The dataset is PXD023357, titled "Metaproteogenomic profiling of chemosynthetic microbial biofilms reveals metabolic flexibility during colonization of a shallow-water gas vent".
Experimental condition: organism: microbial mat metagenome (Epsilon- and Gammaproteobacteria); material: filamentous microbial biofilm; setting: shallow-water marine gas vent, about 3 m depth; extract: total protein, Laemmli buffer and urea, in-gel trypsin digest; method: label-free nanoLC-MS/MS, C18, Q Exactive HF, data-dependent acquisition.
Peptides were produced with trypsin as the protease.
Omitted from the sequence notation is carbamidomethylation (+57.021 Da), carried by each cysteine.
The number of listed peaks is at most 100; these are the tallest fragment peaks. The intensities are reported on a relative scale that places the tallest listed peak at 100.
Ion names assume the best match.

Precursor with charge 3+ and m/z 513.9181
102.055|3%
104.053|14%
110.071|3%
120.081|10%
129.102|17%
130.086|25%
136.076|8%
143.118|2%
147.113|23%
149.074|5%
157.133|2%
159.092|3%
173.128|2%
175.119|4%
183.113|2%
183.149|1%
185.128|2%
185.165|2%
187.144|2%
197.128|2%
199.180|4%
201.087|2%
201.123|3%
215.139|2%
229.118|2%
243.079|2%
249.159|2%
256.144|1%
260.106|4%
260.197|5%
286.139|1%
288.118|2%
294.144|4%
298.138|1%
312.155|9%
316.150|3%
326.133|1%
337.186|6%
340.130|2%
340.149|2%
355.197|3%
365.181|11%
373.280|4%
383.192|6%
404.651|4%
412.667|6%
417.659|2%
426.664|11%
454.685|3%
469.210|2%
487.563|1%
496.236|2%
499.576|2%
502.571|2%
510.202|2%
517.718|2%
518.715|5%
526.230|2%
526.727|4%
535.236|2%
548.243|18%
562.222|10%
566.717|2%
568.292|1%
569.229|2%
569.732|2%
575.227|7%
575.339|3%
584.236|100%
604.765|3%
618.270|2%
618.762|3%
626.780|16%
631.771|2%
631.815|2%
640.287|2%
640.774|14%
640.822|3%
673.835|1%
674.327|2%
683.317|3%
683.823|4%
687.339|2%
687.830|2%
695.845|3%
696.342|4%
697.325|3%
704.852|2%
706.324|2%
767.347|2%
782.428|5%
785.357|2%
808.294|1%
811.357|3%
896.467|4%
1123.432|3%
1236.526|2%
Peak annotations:
- y1-NH3+, 130.086
- y1+, 147.113
- y1-H2O+, 129.102
- imm M, 104.053
- y2+, 260.197
- b2+, 260.106
- y12-NH3++, 696.342
- y3+, 373.280
- y5+, 575.339
- y12-H2O++, 695.845
- y11++, 640.822
- y12++, 704.852
- y3++, 187.144
- y11-H2O++, 631.815
- b2-NH3+, 243.079
Top hit: MQLNPTEISDLIK with a calcium ion in place of two protons (+37.947 Da) (unlocalised), 0.90
Observed mass: 1538.732 Da